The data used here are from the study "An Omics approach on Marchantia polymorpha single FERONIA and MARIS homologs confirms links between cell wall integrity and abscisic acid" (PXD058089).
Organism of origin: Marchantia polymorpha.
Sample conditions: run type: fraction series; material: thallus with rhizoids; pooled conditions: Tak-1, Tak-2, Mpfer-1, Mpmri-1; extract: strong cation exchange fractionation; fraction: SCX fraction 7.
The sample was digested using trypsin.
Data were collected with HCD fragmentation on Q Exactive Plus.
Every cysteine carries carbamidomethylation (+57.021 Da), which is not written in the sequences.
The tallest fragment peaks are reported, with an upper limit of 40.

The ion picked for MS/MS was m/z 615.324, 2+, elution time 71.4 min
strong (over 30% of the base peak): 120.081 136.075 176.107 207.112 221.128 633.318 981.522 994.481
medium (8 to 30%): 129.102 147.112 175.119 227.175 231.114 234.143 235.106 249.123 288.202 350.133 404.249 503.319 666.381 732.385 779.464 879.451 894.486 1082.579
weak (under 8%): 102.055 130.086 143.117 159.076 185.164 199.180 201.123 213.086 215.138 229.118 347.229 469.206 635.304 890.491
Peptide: FTSDLYVGISK
Estimated confidence: very strong
PTMs: none
Theoretical neutral mass: 1228.6340 Da
Matched intensity: 58%
Backbone bonds with an ion: 10 of 10
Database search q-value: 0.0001
Precursor neutral mass: 1228.633 Da
Residues whose order the peaks leave open: none
Interpreted peaks: 147.11: y1+ | 234.14: y2+ | 347.23: y3+ | 404.25: y4+ | 503.32: y5+ | 666.38: y6+ | 779.46: y7+ | 894.49: y8+ | 981.52: y9+ | 1082.58: y10+ | 249.12: b2+ | 129.10: y1-H2O+ | 130.09: y1-NH3+ | 231.11: b2-H2O+ | 221.13: a2+ | 201.12: internal IS | 229.12: internal DL | 120.08: imm(F) | 136.08: imm(Y)